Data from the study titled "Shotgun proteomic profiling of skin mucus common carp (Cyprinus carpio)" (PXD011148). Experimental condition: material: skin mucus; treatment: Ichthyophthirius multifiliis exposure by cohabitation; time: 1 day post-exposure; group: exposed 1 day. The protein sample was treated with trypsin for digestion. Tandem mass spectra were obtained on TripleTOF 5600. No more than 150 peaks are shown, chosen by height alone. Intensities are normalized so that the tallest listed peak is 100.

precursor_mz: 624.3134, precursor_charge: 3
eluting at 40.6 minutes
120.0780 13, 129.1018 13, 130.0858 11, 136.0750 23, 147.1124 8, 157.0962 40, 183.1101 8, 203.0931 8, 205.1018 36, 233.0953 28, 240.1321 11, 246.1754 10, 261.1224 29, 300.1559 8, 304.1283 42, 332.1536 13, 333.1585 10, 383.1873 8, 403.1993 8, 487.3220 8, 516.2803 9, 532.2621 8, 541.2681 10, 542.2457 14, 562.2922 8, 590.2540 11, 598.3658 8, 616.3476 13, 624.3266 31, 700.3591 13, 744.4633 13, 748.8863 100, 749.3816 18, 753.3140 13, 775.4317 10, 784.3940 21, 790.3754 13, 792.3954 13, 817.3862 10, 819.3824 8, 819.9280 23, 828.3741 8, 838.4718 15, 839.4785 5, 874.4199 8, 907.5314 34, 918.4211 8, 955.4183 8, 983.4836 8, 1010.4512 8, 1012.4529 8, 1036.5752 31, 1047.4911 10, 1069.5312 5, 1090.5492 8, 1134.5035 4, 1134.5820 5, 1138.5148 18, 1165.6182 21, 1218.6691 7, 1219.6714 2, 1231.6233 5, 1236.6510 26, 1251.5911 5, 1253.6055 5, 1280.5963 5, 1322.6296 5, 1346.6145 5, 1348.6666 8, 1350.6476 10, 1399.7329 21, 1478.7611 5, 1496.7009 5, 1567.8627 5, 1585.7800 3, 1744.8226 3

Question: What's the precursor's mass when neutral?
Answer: 1869.918 Da, where the mass equals 3 times (m/z − 1.00728).

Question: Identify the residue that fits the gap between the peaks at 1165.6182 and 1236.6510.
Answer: The difference is 71.0328, which corresponds to alanine (A), residue mass 71.0371.

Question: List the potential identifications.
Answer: TMAAPYAEEYKEQLVK
Est. probability: 0.99

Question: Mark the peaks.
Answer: 129.10 y1-H2O, 130.09 y1-NH3, 136.08 Y immonium, 147.11 y1, 205.10 a2, 233.10 b2, 261.12 internal PY, 304.13 b3, 403.20 internal AAPY, 487.32 y4, 598.37 y5-H2O, 700.36 y11 2+, 744.46 y6, 748.89 y12 2+, 749.38 y12 2+ iso1, 753.31 internal PYAEEY, 784.39 y13 2+, 819.93 y14 2+, 907.53 y7, 1036.58 y8, 1165.62 y9, 1236.65 y10, 1399.73 y11, 1478.76 y12-H2O

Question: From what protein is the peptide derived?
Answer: Apolipoprotein A-I (LOC109073812, A0A9Q9Y2F1), residues 203 to 218; number of other genes with the same peptide: 2.

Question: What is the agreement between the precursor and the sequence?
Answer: Error +0.1 ppm vs. calculated m/z 624.3134.

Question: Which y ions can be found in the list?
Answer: y1, y4, y6, y7, y8, y9, y10, y11, y12, y13 and y14.